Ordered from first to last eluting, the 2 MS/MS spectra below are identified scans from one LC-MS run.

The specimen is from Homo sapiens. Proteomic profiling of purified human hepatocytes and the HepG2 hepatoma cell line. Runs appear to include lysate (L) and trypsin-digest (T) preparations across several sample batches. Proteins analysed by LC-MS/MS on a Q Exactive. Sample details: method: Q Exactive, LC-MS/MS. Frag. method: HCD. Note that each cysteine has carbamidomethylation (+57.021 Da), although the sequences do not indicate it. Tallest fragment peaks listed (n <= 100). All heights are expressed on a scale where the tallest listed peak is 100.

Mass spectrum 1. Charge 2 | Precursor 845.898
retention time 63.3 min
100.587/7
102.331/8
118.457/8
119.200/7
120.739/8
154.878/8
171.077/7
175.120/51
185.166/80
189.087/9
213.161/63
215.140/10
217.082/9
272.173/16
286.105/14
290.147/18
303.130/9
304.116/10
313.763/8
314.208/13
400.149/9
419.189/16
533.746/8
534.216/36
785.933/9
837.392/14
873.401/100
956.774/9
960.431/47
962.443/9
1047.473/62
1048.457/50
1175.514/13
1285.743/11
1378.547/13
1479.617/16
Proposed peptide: VLTSDQSSPEIDEDR 0.99
Modifications: none; Order not fixed by the main ion series: V1-L2, S4-D5, P9-I11
Peak annotations: internal TS-18 = 171.077 | y1 = 175.120 | a2 = 185.166 | internal TS = 189.087 | b2 = 213.161 | internal LT = 215.140 | internal TSD-18 = 286.105 | y2 = 290.147 | internal QSS = 303.130 | internal TSD = 304.116 | b3 = 314.208 | y3 = 419.189 | y4 = 534.216 | parent-17^2 = 837.392 | y7 = 873.401 | y8 = 960.431 | y9 = 1047.473 | y10 = 1175.514

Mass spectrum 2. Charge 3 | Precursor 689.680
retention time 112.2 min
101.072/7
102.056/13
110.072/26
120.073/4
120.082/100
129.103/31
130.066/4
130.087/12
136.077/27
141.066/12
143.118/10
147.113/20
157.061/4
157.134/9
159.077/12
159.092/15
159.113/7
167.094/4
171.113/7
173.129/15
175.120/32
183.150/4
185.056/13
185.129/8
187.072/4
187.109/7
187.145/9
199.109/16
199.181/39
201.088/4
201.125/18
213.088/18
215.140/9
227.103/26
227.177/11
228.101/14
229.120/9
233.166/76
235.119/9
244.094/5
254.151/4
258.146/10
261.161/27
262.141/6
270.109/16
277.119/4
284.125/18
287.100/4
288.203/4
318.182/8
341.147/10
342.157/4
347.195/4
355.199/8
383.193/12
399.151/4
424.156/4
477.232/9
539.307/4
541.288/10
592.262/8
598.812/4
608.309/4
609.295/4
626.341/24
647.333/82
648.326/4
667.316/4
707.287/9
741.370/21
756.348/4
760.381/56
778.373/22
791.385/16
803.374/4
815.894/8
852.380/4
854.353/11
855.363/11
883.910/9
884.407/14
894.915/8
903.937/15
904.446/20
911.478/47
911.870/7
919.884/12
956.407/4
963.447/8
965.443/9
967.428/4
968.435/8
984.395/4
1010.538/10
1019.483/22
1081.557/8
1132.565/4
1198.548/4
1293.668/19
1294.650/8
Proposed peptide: FLGTEPEPDAVGLDSGHIRG 0.99
Modifications: none; Order not fixed by the main ion series: F1-L2, T4-E5, P6-E7, G12-L13, G16-G20
Peak annotations: immonium E = 102.056 | immonium H = 110.072 | immonium F = 120.082 | internal GT-18 = 141.066 | internal LG-28 = 143.118 | internal GT = 159.077 | internal LG = 171.113 | internal DA = 187.072 | internal EP-28 = 199.109 | internal LD-28 = 201.125 | internal PD = 213.088 | internal EP = 227.103 | internal LD = 229.120 | a2 = 233.166 | b2 = 261.161 | internal PDA = 284.125 | b3 = 318.182 | internal PDAV = 383.193 | y5 = 539.307 | y11^2 = 541.288 | y12^2 = 598.812 | y6 = 626.341 | y13^2 = 647.333 | y7 = 741.370 | b7-18 = 756.348 | y15^2 = 760.381 | y16-18^2 = 815.894 | y18-18^2 = 894.915 | y18^2 = 903.937 | y18^2 iso1 = 904.446 | y9 = 911.478 | b9-18 = 968.435 | y10 = 1010.538 | y11 = 1081.557 | y13 = 1293.668